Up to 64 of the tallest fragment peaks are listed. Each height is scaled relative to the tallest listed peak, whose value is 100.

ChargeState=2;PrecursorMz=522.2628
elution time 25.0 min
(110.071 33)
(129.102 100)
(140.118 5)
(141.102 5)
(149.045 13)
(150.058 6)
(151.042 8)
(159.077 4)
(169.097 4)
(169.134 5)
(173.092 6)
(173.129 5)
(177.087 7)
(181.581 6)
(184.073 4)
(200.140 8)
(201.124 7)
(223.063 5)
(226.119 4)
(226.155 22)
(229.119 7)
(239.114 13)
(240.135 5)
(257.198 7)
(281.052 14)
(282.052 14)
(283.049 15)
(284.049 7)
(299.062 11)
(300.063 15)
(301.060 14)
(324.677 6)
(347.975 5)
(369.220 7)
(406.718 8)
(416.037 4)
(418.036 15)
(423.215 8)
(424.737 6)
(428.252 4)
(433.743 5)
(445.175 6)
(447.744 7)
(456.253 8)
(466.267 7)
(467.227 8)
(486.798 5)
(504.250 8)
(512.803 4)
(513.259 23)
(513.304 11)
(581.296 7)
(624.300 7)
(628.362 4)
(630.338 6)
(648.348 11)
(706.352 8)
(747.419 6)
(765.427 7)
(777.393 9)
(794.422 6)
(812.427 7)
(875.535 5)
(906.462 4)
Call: HTVEKAVEM
Probability correct: 0.99
Modified residues: none | Formula: C44H74N12O15S | Organism: Homo sapiens | Neutral mass: 1042.511 Da
Assignments:
Imm-H	110.071
y1	150.058
b2	239.114
b6-18^2	324.677
VEKA internal	428.252
b8^2	447.744
b4	467.227
parent-18^2	513.259
b6-18	648.348
y6	706.352
b7-18	747.419
b7	765.427
y8	906.462

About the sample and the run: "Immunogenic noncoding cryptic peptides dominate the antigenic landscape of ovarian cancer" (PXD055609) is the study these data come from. The specimen is from Homo sapiens. Sample conditions: clinical group: metastatic ovarian cancer; extract: HLA class I immunopeptidome. The peptides were analyzed without enzymatic digestion. Precursors were fragmented using HCD; instrument: Orbitrap Eclipse.